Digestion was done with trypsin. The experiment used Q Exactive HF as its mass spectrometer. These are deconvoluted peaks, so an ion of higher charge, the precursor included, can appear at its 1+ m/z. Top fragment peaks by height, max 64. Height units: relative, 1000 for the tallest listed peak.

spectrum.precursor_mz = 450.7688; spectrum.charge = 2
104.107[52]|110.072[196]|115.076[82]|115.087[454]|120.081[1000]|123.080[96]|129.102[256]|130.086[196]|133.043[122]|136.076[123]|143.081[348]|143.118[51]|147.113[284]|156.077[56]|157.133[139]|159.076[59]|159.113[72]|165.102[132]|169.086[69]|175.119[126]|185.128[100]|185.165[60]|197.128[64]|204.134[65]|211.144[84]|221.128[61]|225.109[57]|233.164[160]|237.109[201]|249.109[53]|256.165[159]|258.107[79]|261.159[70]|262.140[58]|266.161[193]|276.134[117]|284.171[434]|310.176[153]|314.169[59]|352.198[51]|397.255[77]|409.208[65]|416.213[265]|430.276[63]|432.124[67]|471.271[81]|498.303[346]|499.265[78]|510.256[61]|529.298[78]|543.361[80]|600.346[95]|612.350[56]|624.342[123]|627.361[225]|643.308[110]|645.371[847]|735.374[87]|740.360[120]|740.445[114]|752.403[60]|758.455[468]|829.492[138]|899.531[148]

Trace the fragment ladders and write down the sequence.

Neutral precursor mass: 899.523 Da, from m/z 450.7688 at charge 2+.

y series | from C-terminus | start H2O + H+ (19.018):
y1 147.113: +128.095 = K
y2 284.171: +137.058 = H
y3 397.255: +113.084 = L/I
y4 498.303: +101.048 = T
y5 645.371: +147.068 = F
y6 758.455: +113.084 = L/I
y7 829.492: +71.037 = A
How far from the last y ion to MH+? 71.04 = A

Stepping through the b ions from the N-terminus, beginning from a proton (1.007):
b2 143.081: +142.074 = maybe A + A
b3 256.165: +113.084 = L/I

For the matched peptide, AALFTIHK, the calculated mass is 899.523 Da. The mass differences alone cannot distinguish L from I.

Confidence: 0.99
Peaks accounted for:
y1: 147.11
y2: 284.17
y3: 397.26
y4: 498.30
y5: 645.37
y6: 758.46
y7: 829.49
b2: 143.08
b3: 256.17
y1-H2O: 129.10
y1-NH3: 130.09
y2-H2O: 266.16
y5-H2O: 627.36
y6-H2O: 740.45
a2: 115.09
internal AL-CO: 157.13
internal AL: 185.13
internal LF-CO: 233.16
internal LF: 261.16
internal TIH: 352.20
internal FTIH: 499.27
immonium H: 110.07
immonium F: 120.08